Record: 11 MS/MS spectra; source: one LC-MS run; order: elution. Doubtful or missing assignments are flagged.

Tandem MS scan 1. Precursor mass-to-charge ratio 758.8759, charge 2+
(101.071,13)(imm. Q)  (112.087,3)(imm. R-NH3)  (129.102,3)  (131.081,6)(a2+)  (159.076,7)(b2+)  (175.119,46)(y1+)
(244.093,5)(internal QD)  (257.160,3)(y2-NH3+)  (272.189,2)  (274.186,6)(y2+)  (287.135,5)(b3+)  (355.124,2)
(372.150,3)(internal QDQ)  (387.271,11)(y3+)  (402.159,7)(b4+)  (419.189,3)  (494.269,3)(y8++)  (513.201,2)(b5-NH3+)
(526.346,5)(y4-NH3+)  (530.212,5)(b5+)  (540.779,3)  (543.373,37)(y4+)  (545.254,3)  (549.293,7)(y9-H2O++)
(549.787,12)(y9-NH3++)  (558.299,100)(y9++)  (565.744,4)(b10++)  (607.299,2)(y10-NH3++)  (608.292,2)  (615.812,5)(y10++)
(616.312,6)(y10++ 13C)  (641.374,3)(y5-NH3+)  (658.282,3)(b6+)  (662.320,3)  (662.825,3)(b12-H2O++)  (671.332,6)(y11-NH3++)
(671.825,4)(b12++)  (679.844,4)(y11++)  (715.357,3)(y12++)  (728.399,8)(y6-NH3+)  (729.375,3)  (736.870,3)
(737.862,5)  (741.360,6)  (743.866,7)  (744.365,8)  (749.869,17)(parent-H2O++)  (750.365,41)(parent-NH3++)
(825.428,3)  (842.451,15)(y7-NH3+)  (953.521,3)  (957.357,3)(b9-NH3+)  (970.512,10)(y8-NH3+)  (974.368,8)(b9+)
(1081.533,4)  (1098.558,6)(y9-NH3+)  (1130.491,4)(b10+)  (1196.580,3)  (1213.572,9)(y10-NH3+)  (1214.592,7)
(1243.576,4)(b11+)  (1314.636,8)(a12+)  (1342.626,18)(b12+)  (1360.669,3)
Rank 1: SAQDQQNSDRIVR
Certainty: 99%
Calculated mass: 1515.7390 Da
Source protein: Capsular exopolysaccharide family (Amuc_1413, B2UKW3)
Observed mass: 1515.737 Da
Order not shown by the fragments: N7-D9

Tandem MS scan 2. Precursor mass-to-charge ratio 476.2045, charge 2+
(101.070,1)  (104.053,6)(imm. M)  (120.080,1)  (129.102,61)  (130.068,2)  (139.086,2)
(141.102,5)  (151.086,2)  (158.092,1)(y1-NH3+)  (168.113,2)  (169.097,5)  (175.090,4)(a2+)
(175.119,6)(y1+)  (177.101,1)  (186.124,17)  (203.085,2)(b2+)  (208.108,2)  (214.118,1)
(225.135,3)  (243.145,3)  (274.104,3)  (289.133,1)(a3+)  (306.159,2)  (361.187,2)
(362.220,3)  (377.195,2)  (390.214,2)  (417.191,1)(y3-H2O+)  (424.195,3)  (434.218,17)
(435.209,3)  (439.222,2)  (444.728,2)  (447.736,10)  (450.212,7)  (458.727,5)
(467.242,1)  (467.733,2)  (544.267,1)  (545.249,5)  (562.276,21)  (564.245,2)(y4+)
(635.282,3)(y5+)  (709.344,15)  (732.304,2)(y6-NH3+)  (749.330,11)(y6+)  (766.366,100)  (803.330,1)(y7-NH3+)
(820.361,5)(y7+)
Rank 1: MANAEMER
Certainty: 85%
Next best: another sequence or form (prob. 15%)
Calculated mass: 950.3950 Da
Source protein: Adenylosuccinate synthetase (purA, B2UPQ6)
Observed mass: 950.394 Da
Order not shown by the fragments: E5-E7

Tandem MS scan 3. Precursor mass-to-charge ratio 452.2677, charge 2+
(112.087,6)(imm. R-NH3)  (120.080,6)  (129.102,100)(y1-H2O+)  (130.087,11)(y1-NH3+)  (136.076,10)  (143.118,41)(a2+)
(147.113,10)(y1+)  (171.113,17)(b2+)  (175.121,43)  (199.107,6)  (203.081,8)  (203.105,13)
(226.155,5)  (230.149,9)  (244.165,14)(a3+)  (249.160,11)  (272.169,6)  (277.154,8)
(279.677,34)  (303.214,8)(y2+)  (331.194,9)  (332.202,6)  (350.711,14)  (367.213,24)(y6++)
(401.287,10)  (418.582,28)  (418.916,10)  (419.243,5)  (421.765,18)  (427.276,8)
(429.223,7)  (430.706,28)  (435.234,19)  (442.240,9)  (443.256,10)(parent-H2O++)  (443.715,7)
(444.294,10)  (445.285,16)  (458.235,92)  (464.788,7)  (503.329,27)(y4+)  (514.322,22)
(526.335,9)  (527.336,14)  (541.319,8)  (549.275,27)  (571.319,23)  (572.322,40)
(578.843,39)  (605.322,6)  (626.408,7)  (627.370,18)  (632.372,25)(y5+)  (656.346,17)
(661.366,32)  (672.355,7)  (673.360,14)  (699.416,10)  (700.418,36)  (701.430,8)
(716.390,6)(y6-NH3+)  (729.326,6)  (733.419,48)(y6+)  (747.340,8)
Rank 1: GLTESLRK
Certainty: 99%
Calculated mass: 902.5185 Da
Source protein: beta-N-acetylhexosaminidase (Amuc_2109, B2UPP0)
Observed mass: 902.521 Da
Order not shown by the fragments: G1-L2, S5-L6

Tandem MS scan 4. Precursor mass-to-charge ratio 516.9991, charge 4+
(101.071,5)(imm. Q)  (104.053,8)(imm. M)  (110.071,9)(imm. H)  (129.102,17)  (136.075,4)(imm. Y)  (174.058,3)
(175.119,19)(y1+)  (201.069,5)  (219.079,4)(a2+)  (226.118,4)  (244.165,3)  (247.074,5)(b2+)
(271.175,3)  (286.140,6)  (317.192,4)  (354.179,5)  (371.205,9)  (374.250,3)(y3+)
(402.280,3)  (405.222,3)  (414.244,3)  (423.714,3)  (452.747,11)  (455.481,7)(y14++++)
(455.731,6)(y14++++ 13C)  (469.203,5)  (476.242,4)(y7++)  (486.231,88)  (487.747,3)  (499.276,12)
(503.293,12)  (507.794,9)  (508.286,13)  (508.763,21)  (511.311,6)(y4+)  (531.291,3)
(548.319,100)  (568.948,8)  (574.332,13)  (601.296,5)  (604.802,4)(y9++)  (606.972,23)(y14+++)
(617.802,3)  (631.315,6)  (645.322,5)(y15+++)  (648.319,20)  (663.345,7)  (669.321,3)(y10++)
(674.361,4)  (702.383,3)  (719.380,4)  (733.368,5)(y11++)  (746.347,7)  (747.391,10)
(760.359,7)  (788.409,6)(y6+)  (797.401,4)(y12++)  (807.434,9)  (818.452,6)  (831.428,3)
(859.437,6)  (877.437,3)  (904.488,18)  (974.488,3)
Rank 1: MDPQQKEAWYNYHKAR
Certainty: 99%
Calculated mass: 2063.9636 Da
Source protein: Sulfatase (Amuc_1033, B2UQX4)
Observed mass: 2063.967 Da
Order not shown by the fragments: P3-Q4, A8-W9, N11-Y12, K14-A15
Likely interfering peptide: TRFPEESQASVAAR, charge 3, m/z 516.93; its peaks: 317.192 -> y3+, 405.222 -> b3+, 503.293 -> y5+, 574.332 -> y6+, 631.315 -> b5+, 760.359 -> b6+

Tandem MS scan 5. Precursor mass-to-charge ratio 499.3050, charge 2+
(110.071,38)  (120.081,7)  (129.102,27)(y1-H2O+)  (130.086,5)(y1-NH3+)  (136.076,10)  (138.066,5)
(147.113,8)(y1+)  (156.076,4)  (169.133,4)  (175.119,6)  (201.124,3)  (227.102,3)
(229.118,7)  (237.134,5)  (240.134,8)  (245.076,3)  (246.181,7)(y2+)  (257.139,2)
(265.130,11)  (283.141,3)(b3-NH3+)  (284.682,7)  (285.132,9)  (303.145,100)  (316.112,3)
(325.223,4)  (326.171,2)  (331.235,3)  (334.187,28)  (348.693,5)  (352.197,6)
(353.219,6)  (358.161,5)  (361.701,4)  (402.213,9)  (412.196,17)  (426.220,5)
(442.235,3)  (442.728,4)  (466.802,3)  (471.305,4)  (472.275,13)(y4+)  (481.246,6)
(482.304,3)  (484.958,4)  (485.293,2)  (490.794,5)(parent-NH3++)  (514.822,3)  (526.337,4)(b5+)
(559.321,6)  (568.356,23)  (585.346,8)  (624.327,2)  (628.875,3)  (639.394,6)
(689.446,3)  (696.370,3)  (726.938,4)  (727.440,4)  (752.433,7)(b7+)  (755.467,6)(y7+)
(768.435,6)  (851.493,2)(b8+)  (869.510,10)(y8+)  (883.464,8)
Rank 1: KNGLLPEVK
Certainty: 90%
Calculated mass: 996.5968 Da
Source protein: Thioredoxin domain-containing protein (Amuc_1484, B2UL33)
Observed mass: 996.595 Da
Order not shown by the fragments: G3-L5, P6-E7

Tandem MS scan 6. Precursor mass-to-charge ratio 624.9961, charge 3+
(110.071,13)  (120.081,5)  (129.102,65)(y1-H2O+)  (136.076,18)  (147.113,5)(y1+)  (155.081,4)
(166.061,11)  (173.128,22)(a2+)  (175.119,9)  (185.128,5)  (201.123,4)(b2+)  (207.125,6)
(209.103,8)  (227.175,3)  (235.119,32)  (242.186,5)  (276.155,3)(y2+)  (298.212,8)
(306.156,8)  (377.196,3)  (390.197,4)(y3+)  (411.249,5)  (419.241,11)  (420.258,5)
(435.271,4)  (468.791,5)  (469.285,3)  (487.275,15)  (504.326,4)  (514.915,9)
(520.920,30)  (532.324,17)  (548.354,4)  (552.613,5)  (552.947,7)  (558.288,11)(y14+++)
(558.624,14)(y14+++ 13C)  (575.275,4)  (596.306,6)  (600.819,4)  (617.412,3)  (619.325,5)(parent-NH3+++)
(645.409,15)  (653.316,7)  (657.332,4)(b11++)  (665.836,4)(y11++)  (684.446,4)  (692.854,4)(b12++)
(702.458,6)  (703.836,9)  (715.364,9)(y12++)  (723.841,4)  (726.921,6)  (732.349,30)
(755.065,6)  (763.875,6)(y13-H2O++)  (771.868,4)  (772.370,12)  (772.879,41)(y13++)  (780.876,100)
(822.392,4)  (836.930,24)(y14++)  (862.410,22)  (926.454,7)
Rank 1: SLKDVLREQEDAVNEK
Certainty: 99%
Calculated mass: 1871.9589 Da
Source protein: Capsular exopolysaccharide family (Amuc_1413, B2UKW3)
Observed mass: 1871.966 Da
Order not shown by the fragments: S1-L2, L6-D11
Likely interfering peptide: PHALLLKYPGTNCDVETERALR, charge 4, m/z 624.83; its peaks: 175.119 -> y1+, 235.119 -> b2+, 306.156 -> b3+, 419.241 -> b4+, 532.324 -> b5+, 645.409 -> b6+

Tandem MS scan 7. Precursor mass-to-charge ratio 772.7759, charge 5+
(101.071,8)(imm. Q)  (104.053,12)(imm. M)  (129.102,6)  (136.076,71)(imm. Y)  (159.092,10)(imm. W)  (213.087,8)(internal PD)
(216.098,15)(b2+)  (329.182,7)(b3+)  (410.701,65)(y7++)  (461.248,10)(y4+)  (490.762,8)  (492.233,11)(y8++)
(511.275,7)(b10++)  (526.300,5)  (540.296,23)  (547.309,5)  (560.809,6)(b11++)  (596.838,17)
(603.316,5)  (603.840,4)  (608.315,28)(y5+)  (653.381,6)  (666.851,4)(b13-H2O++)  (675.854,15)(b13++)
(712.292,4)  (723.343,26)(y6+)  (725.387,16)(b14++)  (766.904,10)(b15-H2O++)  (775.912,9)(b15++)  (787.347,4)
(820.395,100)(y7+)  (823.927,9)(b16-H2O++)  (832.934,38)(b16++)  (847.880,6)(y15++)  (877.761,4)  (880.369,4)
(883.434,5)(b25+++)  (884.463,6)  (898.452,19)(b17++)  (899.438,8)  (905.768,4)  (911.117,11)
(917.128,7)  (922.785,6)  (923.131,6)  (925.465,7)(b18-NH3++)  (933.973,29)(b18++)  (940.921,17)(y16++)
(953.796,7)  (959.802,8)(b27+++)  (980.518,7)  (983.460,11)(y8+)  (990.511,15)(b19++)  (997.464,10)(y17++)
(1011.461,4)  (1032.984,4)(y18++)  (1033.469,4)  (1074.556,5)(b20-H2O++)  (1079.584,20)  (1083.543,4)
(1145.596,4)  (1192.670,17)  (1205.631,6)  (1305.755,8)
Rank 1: SQLAEKAGVHVTEVTNMAIWGNHSSTQYPDFTNAR
Certainty: 99%
Calculated mass: 3858.8384 Da
Source protein: Malate dehydrogenase (mdh, B2UKY5)
Observed mass: 3858.843 Da
Order not shown by the fragments: S1-Q2, A4-H10, T12-E13, G21-S25, T26-Q27, T32-R35

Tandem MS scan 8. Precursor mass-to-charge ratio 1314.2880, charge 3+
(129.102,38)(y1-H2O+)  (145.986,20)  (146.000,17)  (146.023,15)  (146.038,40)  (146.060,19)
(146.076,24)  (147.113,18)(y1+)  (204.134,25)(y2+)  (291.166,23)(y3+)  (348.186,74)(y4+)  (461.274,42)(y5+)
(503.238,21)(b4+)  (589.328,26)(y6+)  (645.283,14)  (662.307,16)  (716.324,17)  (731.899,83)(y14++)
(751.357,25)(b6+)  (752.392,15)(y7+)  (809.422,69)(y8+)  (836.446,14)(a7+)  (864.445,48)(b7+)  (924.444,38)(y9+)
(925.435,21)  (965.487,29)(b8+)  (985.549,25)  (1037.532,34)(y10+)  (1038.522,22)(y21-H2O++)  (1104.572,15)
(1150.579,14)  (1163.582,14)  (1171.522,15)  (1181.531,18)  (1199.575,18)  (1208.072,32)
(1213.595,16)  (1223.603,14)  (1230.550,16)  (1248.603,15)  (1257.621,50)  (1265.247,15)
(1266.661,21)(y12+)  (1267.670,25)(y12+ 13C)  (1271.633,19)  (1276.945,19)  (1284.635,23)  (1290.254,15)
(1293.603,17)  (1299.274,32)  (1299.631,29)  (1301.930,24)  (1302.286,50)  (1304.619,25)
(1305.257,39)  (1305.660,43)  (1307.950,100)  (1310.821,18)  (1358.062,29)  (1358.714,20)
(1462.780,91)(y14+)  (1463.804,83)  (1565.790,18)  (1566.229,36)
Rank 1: TMNRFTITCADECFLTGTAAECVPVTKLDGYQLGSGK
Certainty: 90%
Calculated mass: 3939.8515 Da
Source protein: Branched-chain-amino-acid aminotransferase (ilvE, B2UQ25)
Observed mass: 3939.842 Da
Order not shown by the fragments: T1-R4, F5-T6, C9-V23, P24-V25, T26-K27

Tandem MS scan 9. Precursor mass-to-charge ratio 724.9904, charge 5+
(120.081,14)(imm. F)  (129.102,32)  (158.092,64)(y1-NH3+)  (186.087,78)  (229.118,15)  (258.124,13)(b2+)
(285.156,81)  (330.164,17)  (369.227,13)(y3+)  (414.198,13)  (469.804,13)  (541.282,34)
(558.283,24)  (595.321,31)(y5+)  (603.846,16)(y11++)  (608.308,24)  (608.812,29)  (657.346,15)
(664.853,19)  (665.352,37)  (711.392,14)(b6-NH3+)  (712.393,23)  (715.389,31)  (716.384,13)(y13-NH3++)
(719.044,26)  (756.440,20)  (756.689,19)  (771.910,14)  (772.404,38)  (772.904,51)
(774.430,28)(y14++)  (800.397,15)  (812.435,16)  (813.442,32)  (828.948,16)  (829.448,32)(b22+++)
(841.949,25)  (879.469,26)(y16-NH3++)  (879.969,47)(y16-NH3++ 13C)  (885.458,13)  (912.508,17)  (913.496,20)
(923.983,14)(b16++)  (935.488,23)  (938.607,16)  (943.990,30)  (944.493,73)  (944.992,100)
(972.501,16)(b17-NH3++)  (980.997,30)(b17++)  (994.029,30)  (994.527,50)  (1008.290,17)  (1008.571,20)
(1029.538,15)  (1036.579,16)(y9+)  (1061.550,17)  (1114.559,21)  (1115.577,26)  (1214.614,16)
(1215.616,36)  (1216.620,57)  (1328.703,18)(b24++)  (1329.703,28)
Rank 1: AWTKLQQLSGNKESFQNLVNQAVAEIKPEPPR
Certainty: 90%
Calculated mass: 3619.9111 Da
Source protein: Redoxin domain protein (Amuc_0260, B2UMF4)
Observed mass: 3619.916 Da
Order not shown by the fragments: A1-W2, T3-Q16, V19-Q21, E25-K27, P28-E29, P30-R32
Likely interfering peptide: NAVETLDVITSDVTGIHATGR, charge 3, m/z 723.71; its peaks: 186.087 -> b2+, 285.156 -> b3+, 414.198 -> b4+, 541.282 -> y5+, 812.435 -> y8+, 1214.614 -> y12+

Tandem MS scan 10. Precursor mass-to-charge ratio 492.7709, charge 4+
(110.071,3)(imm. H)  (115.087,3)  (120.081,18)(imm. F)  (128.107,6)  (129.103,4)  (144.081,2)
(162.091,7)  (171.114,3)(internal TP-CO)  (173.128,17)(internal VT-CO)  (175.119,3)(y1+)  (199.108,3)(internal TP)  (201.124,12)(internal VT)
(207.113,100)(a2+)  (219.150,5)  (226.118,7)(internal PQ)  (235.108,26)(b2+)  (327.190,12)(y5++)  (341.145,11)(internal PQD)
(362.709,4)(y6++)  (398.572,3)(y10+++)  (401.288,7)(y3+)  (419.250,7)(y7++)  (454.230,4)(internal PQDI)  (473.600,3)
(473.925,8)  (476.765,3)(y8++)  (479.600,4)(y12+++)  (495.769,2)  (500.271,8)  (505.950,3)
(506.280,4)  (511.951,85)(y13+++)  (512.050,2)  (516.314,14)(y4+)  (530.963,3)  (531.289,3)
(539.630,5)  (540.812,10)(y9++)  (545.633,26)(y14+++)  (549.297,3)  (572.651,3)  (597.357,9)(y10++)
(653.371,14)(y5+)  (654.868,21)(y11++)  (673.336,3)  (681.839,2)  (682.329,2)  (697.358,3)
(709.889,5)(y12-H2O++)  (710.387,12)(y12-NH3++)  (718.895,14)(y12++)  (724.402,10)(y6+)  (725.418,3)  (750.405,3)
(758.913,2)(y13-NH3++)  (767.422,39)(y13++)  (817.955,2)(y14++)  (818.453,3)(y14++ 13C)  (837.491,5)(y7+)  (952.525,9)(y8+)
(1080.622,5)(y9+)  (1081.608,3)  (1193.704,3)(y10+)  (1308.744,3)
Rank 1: SFVTPQDIKDLAHDILR
Certainty: 99%
Calculated mass: 1967.0476 Da
Source protein: ATPase associated with various cellular activities AAA_3 (Amuc_1781, B2UMP3)
Observed mass: 1967.054 Da
Order not shown by the fragments: S1-F2

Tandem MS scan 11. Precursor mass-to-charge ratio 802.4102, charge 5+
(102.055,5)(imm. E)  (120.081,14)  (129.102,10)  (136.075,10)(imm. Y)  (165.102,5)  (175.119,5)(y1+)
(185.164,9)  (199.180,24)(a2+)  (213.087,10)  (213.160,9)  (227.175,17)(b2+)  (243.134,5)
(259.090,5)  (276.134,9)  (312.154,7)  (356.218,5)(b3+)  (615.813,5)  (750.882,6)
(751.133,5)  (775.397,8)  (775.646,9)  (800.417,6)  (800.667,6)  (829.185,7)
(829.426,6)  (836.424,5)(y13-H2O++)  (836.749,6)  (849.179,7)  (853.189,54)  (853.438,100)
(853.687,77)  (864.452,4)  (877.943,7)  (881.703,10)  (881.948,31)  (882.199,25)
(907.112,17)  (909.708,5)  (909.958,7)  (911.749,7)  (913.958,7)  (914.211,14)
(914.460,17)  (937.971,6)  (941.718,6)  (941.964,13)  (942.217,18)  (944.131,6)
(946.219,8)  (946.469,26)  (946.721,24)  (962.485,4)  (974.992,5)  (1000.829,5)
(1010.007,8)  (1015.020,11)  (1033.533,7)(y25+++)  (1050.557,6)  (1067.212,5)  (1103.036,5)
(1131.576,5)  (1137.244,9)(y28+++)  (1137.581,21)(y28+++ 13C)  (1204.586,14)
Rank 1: ILEENPDVVDEEELRSLLQPTRLYHDVVEDMRR
Certainty: 60%
Next best: another sequence or form (prob. 40%)
Observed mass: 4007.015 Da

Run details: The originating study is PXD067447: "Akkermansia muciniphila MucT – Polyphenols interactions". The analysed material came from Akkermansia muciniphila ATCC BAA-835. Experimental condition: strain: MucT (ATCC BAA-835); material: cells; medium: basal medium; treatment: vehicle control; time: 12 h. The digesting enzyme was trypsin. Note that the data were acquired on Orbitrap Exploris 480 with HCD fragmentation.